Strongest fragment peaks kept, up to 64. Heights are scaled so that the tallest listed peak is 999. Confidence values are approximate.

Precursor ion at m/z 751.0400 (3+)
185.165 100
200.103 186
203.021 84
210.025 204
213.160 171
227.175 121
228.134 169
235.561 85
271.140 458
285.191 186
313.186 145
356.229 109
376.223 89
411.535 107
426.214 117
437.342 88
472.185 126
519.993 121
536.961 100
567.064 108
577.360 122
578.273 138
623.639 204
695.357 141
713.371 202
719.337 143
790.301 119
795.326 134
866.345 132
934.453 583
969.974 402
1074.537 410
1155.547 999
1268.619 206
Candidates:
#1 AGAIAPC(+57.02)DVKLPPQNTGMGPEK (prob. 90%)
Mods: carbamidomethylation on C7; Calculated mass: 2250.1137 Da; Precursor error: -6.9 ppm; Intensity explained: 46%; Bonds covered: 6 of 21; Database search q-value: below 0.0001; Species: Caenorhabditis elegans; Residues the ladder does not order: A1-A3, P6-K10, P12-N15, T16-K22
Matched peaks:
mz,ion
200.103,b3
285.191,a4
313.186,b4
472.185,internal PC(+57.02)DV
578.273,y11^2
719.337,y7
934.453,y17^2
969.974,y18^2
1155.547,y11
1268.619,y12

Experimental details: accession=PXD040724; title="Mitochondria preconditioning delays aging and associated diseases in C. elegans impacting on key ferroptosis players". Source organism: Caenorhabditis elegans. The sample: material: whole worms; extract: tryptic digest of worm lysate. Proteolysis: trypsin. Instrument: Q Exactive.